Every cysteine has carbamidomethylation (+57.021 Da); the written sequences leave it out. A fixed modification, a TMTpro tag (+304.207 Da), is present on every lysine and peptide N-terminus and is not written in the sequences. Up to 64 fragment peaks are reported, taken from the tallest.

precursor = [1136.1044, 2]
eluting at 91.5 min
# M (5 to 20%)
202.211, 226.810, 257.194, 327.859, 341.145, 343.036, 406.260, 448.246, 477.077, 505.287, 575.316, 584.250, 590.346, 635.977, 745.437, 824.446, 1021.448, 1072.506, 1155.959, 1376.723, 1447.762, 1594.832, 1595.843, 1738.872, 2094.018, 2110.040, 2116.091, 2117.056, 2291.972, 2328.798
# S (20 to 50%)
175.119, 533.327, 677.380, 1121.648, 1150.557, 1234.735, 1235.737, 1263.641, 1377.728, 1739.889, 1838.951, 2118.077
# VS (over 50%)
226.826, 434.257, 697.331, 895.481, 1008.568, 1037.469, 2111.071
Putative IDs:
#1 EVGSFALLIPQDLYMDR: 99%
Chemical formula: C97[13C]7H164N22[15N]2O30S; Precursor mass error: +0.0 ppm; Bond coverage: 12 of 16; Protein: Uncharacterized protein (Bd2212, Q6ML11); Residues: 228-244; Protein's organism: Bdellovibrio bacteriovorus
Annotation:
1037.469: y(8)
434.257: b(1)
697.331: y(5)
895.481: b(6)
1008.568: b(7)
1121.648: b(8)
533.327: b(2)
175.119: y(1)
1235.737: b(9) iso1
1234.735: b(9)
1263.641: y(10)
1739.889: y(15) iso1
677.380: b(4)
1150.557: y(9)
1738.872: y(15)
590.346: b(3)
1595.843: y(13) iso1
341.145: int PQD
1447.762: y(12)
824.446: b(5)
406.260: a(1)
1376.723: y(11)
1594.832: y(13)
584.250: y(4)

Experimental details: Sample: Bdellovibrio bacteriovorus HD100. The sample: strain: HD100 and K-12 MG1655; material: cell pellet; genotype: wild type; medium: Ca/HEPES buffer. Digestion protease: trypsin. The experiment used Orbitrap Fusion Lumos as its mass spectrometer.